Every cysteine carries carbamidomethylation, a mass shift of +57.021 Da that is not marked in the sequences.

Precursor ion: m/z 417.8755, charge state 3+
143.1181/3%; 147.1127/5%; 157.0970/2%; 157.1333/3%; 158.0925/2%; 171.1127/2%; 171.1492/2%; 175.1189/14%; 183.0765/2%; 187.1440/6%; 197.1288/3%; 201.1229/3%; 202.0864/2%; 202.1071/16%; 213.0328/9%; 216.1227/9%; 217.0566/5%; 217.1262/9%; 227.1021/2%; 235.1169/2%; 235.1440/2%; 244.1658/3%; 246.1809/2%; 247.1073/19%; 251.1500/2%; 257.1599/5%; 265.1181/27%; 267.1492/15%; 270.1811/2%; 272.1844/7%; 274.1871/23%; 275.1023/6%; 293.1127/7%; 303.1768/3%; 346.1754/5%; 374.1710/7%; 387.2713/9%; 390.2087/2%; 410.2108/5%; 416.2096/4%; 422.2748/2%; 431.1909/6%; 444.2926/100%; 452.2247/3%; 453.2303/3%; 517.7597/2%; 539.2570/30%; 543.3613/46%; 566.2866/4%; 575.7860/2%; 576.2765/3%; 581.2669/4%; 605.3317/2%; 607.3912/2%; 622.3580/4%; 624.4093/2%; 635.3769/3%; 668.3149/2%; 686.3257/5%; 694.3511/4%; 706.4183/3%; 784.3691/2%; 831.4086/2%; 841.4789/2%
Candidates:
- TGYVHIYDAGR: 90%
Elemental formula: C56H82N16O17
Precursor mass error: +0.2 ppm
Cleavages seen: 6 of 10
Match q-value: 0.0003
Source protein: Kelch-like protein 22 (KLHL22, A0AAA9THR2)
Order not shown by the fragments: G2-V4, Y7-D8, A9-G10
Peaks accounted for:
143.1181/3% [?]; 147.1127/5% [?]; 157.0970/2% [?]; 157.1333/3% [?]; 158.0925/2% [y1-NH3]; 171.1127/2% [?]; 171.1492/2% [?]; 175.1189/14% [y1]; 183.0765/2% [?]; 187.1440/6% [?]; 197.1288/3% [?]; 201.1229/3% [?]; 202.0864/2% [?]; 202.1071/16% [?]; 213.0328/9% [?]; 216.1227/9% [?]; 217.0566/5% [?]; 217.1262/9% [?]; 227.1021/2% [?]; 235.1169/2% [?]; 235.1440/2% [?]; 244.1658/3% [?]; 246.1809/2% [?]; 247.1073/19% [?]; 251.1500/2% [?]; 257.1599/5% [?]; 265.1181/27% [?]; 267.1492/15% [?]; 270.1811/2% [?]; 272.1844/7% [?]; 274.1871/23% [?]; 275.1023/6% [?]; 293.1127/7% [?]; 303.1768/3% [y3]; 346.1754/5% [?]; 374.1710/7% [?]; 387.2713/9% [?]; 390.2087/2% [?]; 410.2108/5% [?]; 416.2096/4% [y7++]; 422.2748/2% [?]; 431.1909/6% [?]; 444.2926/100% [?]; 452.2247/3% [?]; 453.2303/3% [?]; 517.7597/2% [?]; 539.2570/30% [b10++]; 543.3613/46% [?]; 566.2866/4% [?]; 575.7860/2% [y10++]; 576.2765/3% [?]; 581.2669/4% [y5]; 605.3317/2% [?]; 607.3912/2% [?]; 622.3580/4% [?]; 624.4093/2% [?]; 635.3769/3% [?]; 668.3149/2% [?]; 686.3257/5% [?]; 694.3511/4% [y6]; 706.4183/3% [?]; 784.3691/2% [?]; 831.4086/2% [y7]; 841.4789/2% [?]

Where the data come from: The biological material was derived from Bos taurus. Experimental condition: material: testes parenchyma. Digestion protease: trypsin. Which instrument and fragmentation? Q Exactive and HCD.